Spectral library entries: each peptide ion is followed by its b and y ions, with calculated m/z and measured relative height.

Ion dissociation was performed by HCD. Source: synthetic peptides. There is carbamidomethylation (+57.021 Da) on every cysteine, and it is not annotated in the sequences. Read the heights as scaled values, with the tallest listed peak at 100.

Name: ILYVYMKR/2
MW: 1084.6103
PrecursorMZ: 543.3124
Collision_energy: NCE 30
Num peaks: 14
175.119 12 y1
227.175 33 b2
299.163 2 y4++
303.214 3 y2
348.697 3 y5++
390.239 12 b3
430.228 31 y6++
434.254 6 y3
486.770 16 y7++
597.318 42 y4
652.370 1 b5
696.386 38 y5
859.449 100 y6
972.534 15 y7

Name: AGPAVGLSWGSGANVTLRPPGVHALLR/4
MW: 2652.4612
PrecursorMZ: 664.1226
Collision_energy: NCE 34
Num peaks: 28
129.066 5 b2
175.119 17 y1
226.119 39 b3
288.203 3 y2
297.156 54 b4
305.195 6 y5++
396.224 28 b5
401.287 2 y3
453.246 7 b6
472.324 6 y4
480.293 5 y9++
557.665 4 y16+++
558.343 11 y10++
566.330 7 b7
614.885 15 y11++
653.362 7 b8
665.409 80 y12++
667.710 8 y19+++
714.944 29 y13++
771.965 40 y14++
807.484 12 y15++
835.994 33 y16++
862.526 4 y8
879.510 30 y17++
908.021 100 y18++
959.578 10 y9
1001.061 20 y19++
1044.577 19 y20++

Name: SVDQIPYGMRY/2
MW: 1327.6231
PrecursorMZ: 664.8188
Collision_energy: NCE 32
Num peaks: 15
182.081 1 y1
187.108 14 b2
302.135 6 b3
338.182 1 y2
393.684 2 y6++
430.193 12 b4
450.226 1 y7++
469.223 1 y3
526.244 4 y4
543.277 3 b5
689.308 3 y5
786.360 100 y6
899.444 9 y7
1027.503 4 y8
1142.530 8 y9

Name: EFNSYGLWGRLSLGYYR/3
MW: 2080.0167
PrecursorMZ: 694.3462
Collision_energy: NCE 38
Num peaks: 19
175.119 49 y1
277.118 12 b2
338.182 7 y2
391.161 2 b3
478.193 1 b4
501.246 4 y3
514.288 5 y8++
542.799 26 y9++
558.267 21 y4
635.838 36 y10++
671.351 12 y5
692.380 14 y11++
720.891 100 y12++
758.383 25 y6
802.423 35 y13++
845.939 33 y14++
871.467 25 y7
902.960 38 y15++
976.494 4 y16++

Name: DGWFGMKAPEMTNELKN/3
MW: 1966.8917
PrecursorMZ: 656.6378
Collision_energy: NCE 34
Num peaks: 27
131.081 1 y2++
133.061 65 y1
173.056 11 b2
261.156 76 y2
359.135 100 b3
359.690 3 y6++
374.240 25 y3
411.684 2 b7++
425.210 2 y7++
495.729 1 b9++
503.282 9 y4
506.203 6 b4
538.258 12 y9++
563.225 6 b5
573.777 2 y10++
617.325 19 y5
637.824 10 y11++
694.265 5 b6
718.373 20 y6
731.855 14 y13++
805.389 25 y14++
849.413 12 y7
893.397 16 b8
978.456 5 y8
1075.509 41 y9
1119.493 7 b10
1146.546 13 y10

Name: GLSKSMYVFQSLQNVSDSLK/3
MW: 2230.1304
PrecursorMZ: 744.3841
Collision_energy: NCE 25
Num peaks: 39
147.113 11 y1
171.113 4 b2
258.145 2 b3
260.197 5 y2
347.229 7 y3
386.240 3 b4
433.726 9 b8++
445.733 12 y8++
462.256 10 y4
473.272 1 b5
502.275 8 y9++
507.260 13 b9++
545.791 5 y10++
549.288 43 y5
571.289 12 b10++
604.312 12 b6
609.820 11 y11++
614.805 22 b11++
648.356 24 y6
671.347 2 b12++
683.354 14 y12++
735.376 3 b13++
762.399 66 y7
767.376 32 b7
792.398 4 b14++
841.932 11 b15++
866.444 100 b8
885.448 2 b16++
890.458 74 y8
987.504 2 y17++
1003.542 32 y9
1013.512 32 b9
1031.020 2 y18++
1090.574 68 y10
1141.571 9 b10
1218.632 19 y11
1228.603 11 b11
1341.687 4 b12
1365.701 5 y12